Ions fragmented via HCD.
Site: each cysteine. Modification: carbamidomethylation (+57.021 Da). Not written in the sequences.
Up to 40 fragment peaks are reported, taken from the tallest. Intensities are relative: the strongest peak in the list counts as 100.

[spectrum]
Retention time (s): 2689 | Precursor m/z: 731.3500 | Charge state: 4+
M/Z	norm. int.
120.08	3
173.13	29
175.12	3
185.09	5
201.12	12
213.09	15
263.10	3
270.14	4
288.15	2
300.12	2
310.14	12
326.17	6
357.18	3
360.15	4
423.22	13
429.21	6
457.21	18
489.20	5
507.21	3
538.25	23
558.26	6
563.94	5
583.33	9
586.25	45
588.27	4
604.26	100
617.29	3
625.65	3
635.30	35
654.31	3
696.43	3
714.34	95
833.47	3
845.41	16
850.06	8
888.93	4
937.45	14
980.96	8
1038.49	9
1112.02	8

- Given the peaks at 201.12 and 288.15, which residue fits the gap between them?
  gap=87.03; residue=serine (S); residue mass=87.03

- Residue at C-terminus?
  Arginine (R).

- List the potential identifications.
  1. SLSSPDIFDSPSPEEDKEEHISLAHR (confidence 99%)

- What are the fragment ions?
  y1 (175.12), y5 (583.33), y7 (833.47), y14 2+ (845.41), y14 3+ (563.94), y15 2+ (888.93), y16 2+ (937.45), y17 2+ (980.96), y17 3+ (654.31), y18 2+ (1038.49), y19 2+ (1112.02), y22 3+ (850.06), b2 (201.12), b3 (288.15), b3-H2O (270.14), b4-H2O (357.18), a2 (173.13), internal SPD (300.12), internal PDI (326.17), internal PDIFD (588.27), imm. F (120.08)

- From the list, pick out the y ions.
  y1, y5, y7, y14, y15, y16, y17, y18, y19 and y22.